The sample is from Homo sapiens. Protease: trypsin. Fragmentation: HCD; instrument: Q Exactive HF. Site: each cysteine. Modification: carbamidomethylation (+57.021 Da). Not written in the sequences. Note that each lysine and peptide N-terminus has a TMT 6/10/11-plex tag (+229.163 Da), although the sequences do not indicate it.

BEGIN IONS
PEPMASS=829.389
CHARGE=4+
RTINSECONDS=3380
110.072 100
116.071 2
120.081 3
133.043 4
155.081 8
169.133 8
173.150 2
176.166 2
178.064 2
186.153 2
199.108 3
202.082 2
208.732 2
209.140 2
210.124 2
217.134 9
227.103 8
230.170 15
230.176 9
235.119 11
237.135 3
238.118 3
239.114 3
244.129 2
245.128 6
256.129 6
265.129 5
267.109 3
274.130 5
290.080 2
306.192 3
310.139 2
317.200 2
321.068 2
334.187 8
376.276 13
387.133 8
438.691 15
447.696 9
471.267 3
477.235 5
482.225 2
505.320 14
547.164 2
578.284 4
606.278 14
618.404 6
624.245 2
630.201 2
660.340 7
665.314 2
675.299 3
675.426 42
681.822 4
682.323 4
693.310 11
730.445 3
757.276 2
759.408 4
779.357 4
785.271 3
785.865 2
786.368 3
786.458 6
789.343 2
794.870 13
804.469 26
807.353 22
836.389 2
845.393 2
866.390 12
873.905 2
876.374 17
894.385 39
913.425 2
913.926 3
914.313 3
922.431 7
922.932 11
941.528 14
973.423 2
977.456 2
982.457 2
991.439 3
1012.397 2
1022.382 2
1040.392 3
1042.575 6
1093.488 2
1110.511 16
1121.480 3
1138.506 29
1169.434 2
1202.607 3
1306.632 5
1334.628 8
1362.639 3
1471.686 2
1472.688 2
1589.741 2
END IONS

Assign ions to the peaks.
376.276 y1 +K, 505.320 y2 +E, 618.404 y3 +L, 675.426 y4 +G, 804.469 y5 +E, 941.528 y6 +H, 471.267 y6++, 1042.575 y7 +T, 1202.607 y8 +C, 1362.639 y9 +C, 681.822 y9++, 794.870 y11++ +PE, 845.393 y12++ +T, 873.905 y13++ +G, 922.431 y14++ +P, 317.200 b1 +S, 477.235 b2 +C, 606.278 b3 +E, 693.310 b4 +S, 807.353 b5 +N, 894.385 b6 +S, 991.439 b7 +P, 1138.506 b8 +F, 1334.628 b10 +PV, 1471.686 b11 +H, 786.458 y5-H2O, 785.865 y11-H2O++, 836.389 y12-H2O++, 913.425 y14-H2O++, 913.926 y14-NH3++, 982.457 y15-NH3++, 675.299 b4-H2O, 789.343 b5-H2O, 876.374 b6-H2O, 973.423 b7-H2O, 1121.480 b8-NH3, 578.284 a3, 665.314 a4, 779.357 a5, 866.390 a6, 1110.511 a8, 1306.632 a10, 155.081 int(PG), 199.108 int(TP), 202.082 int(SN), 209.140 int(VH-CO), 217.134 int(PF-CO), 227.103 int(PE), 235.119 int(HP), 237.135 int(VH), 238.118 int(PGT-H2O), 239.114 int(TH), 245.128 int(PF), 256.129 int(PGT), 267.109 int(HE), 290.080 int(CE), 321.068 int(CC), 334.187 int(PVH), 387.133 int(PEC), 482.225 int(PGTPE), 547.164 int(PECC), 785.271 int(PECCTH), 110.072 immonium H, 120.081 immonium F, 133.043 immonium C(cam), 230.170 tag ion, 682.323 y9++ isotope, 786.368 y11-H2O++ isotope, 922.932 y14++ isotope, 1472.688 b11 isotope

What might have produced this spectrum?
SCESNSPFPVHPGTPECCTHEGLEK
How sure: 99%

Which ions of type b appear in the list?
b1, b2, b3, b4, b5, b6, b7, b8, b10 and b11.

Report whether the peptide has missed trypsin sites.
It has none.